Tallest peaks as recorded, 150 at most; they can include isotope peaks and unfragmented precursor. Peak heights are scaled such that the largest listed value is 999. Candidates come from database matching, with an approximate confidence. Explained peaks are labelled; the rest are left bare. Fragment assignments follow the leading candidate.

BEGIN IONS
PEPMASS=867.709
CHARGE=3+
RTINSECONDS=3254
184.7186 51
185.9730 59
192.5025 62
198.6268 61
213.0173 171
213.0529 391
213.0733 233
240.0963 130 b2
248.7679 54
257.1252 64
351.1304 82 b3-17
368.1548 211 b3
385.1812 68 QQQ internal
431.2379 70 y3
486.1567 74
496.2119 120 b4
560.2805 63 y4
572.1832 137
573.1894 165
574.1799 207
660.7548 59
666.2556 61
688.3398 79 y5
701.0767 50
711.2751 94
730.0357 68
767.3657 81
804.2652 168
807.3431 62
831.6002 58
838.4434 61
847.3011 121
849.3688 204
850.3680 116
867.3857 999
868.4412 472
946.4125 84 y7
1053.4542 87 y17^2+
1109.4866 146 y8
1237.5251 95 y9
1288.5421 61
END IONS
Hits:
- (pyro)-QQQQPAEGEEQQQYEEQEQQR (90%)
Mods: cyclisation to pyroglutamate on the N-terminus; Chemical formula: C105H157N33O45; Explained intensity: 22%; Backbone bonds with an ion: 9 of 20; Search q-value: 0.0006; Organism: Chlamydomonas reinhardtii; Measured neutral mass: 2600.105 Da

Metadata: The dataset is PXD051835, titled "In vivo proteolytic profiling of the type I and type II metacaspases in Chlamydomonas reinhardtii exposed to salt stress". The sample material stems from Chlamydomonas reinhardtii. Sample details: material: cells; extract: N-terminal peptides enriched by strong cation exchange; mix: wild type (light label) and metacaspase mutant (heavy label). The sample was digested using trypsin. Spectra from Q Exactive HF, fragmentation method HCD.